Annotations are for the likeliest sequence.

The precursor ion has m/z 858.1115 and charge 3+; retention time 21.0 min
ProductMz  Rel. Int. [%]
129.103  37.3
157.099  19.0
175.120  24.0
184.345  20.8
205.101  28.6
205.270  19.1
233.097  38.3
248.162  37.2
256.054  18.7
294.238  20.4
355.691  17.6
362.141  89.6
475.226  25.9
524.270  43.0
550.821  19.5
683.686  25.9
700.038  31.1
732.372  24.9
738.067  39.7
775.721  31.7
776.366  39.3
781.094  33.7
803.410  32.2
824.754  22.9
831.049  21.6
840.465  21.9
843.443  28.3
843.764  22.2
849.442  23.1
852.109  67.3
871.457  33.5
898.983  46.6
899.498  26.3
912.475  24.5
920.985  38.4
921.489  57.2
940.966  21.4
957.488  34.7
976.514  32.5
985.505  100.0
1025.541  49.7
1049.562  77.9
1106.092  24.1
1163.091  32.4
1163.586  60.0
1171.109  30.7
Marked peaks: {"y2+": 248.16, "y4+": 524.27, "y6+": 776.37, "y14++": 871.46, "y15++": 920.99, "y16++": 985.51, "y17++": 1049.56, "y18++": 1106.09, "b2+": 233.10, "b3+": 362.14, "b4+": 475.23, "b6+": 732.37, "b15++": 898.98, "b19++": 1163.09, "y1-H2O+": 129.10, "y15-NH3++": 912.48, "y16-H2O++": 976.51, "a2+": 205.10, "p-H2O+++": 852.11, "y15++ isotope": 921.49, "b19++ isotope": 1163.59}
Call: TMEIKEVKLRPNIEDHDFETK - good
Mods: none | Calculated mass: 2571.3003 Da | Mass error: +4.8 ppm | Intensity explained: 59% | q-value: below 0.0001 | Protein match: Translation initiation factor IF-3 (infC, A0A8S0XAJ7) | Location: 67-87 | Taxon: Acididesulfobacillus acetoxydans | Precursor neutral mass: 2571.313 Da

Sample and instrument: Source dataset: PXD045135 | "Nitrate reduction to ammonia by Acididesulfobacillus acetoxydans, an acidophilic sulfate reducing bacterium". Species: Acididesulfobacillus acetoxydans. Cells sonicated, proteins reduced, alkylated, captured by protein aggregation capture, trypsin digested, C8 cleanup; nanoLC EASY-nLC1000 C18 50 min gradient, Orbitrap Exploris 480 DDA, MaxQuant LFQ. Sample details: strain: DSM 29876; material: cells; medium: anoxic basal medium with glycerol and yeast extract; time: mid-exponential phase; treatment: sulfate as electron acceptor (20 mM sulfate). The protein sample was treated with trypsin for digestion. Spectra were recorded on Orbitrap Exploris 480 using HCD fragmentation.